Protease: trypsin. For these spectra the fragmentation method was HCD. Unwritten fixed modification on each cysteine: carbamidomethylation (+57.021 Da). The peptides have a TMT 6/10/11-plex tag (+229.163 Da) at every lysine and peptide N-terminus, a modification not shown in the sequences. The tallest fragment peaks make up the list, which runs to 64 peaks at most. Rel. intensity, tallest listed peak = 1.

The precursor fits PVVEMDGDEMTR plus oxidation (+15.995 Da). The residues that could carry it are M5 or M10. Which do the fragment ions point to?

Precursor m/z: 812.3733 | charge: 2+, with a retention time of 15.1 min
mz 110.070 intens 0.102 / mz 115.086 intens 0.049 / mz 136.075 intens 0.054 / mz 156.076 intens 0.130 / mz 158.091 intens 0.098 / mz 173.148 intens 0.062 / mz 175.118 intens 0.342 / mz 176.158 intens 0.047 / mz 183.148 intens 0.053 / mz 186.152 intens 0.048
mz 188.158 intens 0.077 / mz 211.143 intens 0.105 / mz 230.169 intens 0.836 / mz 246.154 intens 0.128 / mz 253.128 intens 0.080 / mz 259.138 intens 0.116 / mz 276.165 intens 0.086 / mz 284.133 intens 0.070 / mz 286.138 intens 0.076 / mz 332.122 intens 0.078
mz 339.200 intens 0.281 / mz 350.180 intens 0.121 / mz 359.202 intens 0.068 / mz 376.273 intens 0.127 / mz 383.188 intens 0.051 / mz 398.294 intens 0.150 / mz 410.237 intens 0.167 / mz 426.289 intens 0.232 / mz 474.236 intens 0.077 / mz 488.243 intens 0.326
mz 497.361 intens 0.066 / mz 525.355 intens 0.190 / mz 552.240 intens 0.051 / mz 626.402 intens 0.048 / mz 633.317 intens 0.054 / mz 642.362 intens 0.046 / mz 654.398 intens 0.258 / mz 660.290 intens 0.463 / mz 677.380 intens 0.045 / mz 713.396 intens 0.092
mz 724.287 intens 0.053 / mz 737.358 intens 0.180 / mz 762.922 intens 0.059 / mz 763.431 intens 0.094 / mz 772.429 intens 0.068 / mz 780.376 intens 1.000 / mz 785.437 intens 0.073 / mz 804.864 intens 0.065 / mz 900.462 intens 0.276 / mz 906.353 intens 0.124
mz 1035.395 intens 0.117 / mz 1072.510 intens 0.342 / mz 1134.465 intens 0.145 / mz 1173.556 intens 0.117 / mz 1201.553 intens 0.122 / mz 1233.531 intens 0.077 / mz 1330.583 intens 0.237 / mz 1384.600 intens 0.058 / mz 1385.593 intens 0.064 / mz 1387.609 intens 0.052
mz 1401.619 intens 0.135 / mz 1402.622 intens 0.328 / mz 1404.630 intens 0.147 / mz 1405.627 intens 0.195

The site turns out to be M10: PVVEMDGDEM[+15.9949]TR. What is seen for b(6) at 900.462, b(8) at 1072.510 and b(9) at 1201.553 fits M10 and does not fit M5.

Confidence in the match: confident
Fragment annotation: 158.091: y(1)-NH3 | 175.118: y(1) | 230.169: tag ion | 259.138: y(2)-NH3 | 276.165: y(2) | 359.202: y(3)-CH4SO | 398.294: a(2) | 426.289: b(2) | 488.243: y(4)-CH4SO | 497.361: a(3) | 525.355: b(3) | 552.240: y(4) | 626.402: a(4) | 654.398: b(4) | 660.290: y(6)-CH4SO | 724.287: y(6) | 780.376: prec-CH4SO^2+ | 785.437: b(5) | 900.462: b(6) | 906.353: y(8)-CH4SO | 1035.395: y(9)-CH4SO | 1072.510: b(8) | 1134.465: y(10)-CH4SO | 1173.556: a(9) | 1201.553: b(9) | 1233.531: y(11)-CH4SO | 1330.583: b(10)-H2O